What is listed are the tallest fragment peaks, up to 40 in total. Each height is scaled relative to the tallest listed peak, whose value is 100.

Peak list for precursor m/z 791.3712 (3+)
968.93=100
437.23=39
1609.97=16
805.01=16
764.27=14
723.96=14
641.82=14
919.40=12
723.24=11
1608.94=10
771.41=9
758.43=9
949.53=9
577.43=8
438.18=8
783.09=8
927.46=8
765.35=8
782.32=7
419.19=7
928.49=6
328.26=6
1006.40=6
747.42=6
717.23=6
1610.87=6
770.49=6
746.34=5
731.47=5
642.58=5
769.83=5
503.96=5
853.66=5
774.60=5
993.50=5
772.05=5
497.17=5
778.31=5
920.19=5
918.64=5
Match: [+229.1629]-DLGDGVYGFEYYPMVPGTY, 0.90
Theoretical neutral mass: 2371.0921 Da; Matched intensity: 68%; Cleavages seen: 9 of 18; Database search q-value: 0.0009; Protein's organism: Homo sapiens; Observed mass: 2371.092 Da
Peaks accounted for: 419.19 is y4-H2O, 437.23 is y4, 438.18 is y4 isotope, 497.17 is b3-H2O, 577.43 is b9++, 641.82 is b10++, 723.24 is b11++, 746.34 is y7-H2O, 758.43 is a6, 764.27 is y7, 765.35 is y7 isotope, 805.01 is b12++, 853.66 is b13++, 919.40 is b14++, 927.46 is y8, 949.53 is b7, 968.93 is b15++, 1006.40 is b8, 1608.94 is b12

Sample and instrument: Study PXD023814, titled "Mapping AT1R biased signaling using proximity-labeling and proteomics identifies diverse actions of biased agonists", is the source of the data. Sample from Homo sapiens. Experimental condition: material: cells (streptavidin-enriched proximity-labeled proteins); genotype: doxycycline-inducible AT1R-APEX overexpression; extract: biotin-streptavidin enrichment; method: TMT multiplexed labeling, Orbitrap. For digestion, trypsin was used. Method used for fragmentation: CID. Expect fragment mass errors of up to 0.5 m/z.